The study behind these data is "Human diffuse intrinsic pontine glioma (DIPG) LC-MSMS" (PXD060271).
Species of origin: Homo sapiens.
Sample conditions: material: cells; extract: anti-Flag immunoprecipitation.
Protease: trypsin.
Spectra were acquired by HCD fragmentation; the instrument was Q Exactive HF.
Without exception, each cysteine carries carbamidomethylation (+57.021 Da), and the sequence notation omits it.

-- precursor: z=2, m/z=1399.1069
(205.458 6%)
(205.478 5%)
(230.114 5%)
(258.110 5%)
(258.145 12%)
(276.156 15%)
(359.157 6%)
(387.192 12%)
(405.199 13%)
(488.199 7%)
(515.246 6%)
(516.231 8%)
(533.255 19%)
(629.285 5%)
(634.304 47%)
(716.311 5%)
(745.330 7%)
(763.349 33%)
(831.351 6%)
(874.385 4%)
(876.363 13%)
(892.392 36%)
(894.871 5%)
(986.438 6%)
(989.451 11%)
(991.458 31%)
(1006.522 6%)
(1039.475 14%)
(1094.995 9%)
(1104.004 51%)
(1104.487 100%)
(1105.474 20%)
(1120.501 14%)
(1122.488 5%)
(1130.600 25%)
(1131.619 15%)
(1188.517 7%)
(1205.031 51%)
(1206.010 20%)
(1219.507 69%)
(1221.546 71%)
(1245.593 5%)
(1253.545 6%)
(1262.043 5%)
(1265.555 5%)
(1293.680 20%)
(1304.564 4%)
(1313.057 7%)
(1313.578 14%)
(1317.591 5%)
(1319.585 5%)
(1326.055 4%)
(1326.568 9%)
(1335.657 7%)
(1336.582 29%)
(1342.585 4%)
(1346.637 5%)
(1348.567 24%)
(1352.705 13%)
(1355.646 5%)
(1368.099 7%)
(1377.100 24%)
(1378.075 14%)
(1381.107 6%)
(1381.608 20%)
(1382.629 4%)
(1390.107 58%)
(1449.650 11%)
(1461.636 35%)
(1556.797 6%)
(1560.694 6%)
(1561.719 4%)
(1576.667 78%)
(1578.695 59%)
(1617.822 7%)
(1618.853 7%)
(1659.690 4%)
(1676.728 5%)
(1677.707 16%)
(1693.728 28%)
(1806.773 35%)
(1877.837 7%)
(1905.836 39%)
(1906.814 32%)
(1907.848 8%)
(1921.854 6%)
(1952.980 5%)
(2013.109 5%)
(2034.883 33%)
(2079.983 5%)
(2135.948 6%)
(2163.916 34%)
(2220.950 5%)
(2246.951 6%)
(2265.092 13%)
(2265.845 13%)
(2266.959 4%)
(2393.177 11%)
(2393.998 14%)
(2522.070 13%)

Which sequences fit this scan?
TATDSDERIDDEIDTEVEETQEEK (confidence 0.99)

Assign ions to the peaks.
230.11,int. TQ
258.11,int. QE
258.15,y2-H2O
276.16,y2
359.16,int. ETQ
387.19,y3-H2O
405.20,y3
488.20,int. EETQ
515.25,y4-H2O
516.23,y4-NH3
533.26,y4
634.30,y5
745.33,y6-H2O
763.35,y6
874.39,y7-H2O
876.36,b8
892.39,y7
894.87,b16-H2O^2
989.45,b9
991.46,y8
1039.48,y17^2
1095.00,y18-H2O^2
1104.00,y18^2
1104.49,b10
1120.50,y9
1188.52,b21-NH3^2
1205.03,y20^2
1219.51,b11
1221.55,y10
1253.55,y21-H2O^2
1304.56,y22-NH3^2
1313.06,y22^2
1326.06,b23^2
1326.57,b23^2 13C
1336.58,y11
1348.57,b12
1390.11,precursor-H2O^2
1449.65,y12
1461.64,b13
1560.69,y13-H2O
1576.67,b14
1578.70,y13
1659.69,b15-H2O
1676.73,y14-NH3
1677.71,b15
1693.73,y14
1806.77,b16
1877.84,a17
1905.84,b17
1921.85,y16
2034.88,b18
2163.92,b19
2246.95,b20-H2O
2522.07,b22

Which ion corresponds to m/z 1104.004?
That's y18^2 at m/z 1104.004, in other words the last 18 residues (ERIDDEIDTEVEETQEEK), charge 2+.

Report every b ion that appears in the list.
b8, b9, b10, b11, b12, b13, b14, b15, b16, b17, b18, b19, b22 and b23.